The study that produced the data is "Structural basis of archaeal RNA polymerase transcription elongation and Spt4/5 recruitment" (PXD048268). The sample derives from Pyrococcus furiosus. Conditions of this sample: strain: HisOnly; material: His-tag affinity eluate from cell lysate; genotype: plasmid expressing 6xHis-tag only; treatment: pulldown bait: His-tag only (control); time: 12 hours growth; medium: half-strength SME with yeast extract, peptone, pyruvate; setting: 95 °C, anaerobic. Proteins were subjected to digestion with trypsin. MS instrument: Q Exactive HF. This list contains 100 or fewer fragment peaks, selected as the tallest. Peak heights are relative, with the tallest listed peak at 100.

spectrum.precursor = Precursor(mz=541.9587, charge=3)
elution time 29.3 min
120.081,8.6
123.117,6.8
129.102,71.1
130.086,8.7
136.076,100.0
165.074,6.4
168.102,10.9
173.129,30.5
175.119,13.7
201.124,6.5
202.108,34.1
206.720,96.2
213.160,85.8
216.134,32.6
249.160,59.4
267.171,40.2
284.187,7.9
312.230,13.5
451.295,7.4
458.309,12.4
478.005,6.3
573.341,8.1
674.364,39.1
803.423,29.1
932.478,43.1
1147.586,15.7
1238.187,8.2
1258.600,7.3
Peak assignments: 136.08 immonium Y; 175.12 y1; 249.16 a2; 458.31 y4; 573.34 y5; 674.36 y12^2; 803.42 y7; 932.48 y8; 1147.59 y10
Possible sequences:
- IYSLSKEETDVIAR: firm, 99%
Mods: none | Molecular formula: C71H118N18O25 | Theoretical neutral mass: 1622.8516 Da | Precursor mass error: +1.7 ppm | Intensity explained: 40% | Backbone bonds with an ion: 7 of 13 | Order not fixed by the main ion series: I1-Y2, S3-L4, S5-K6, E8-T9, V11-A13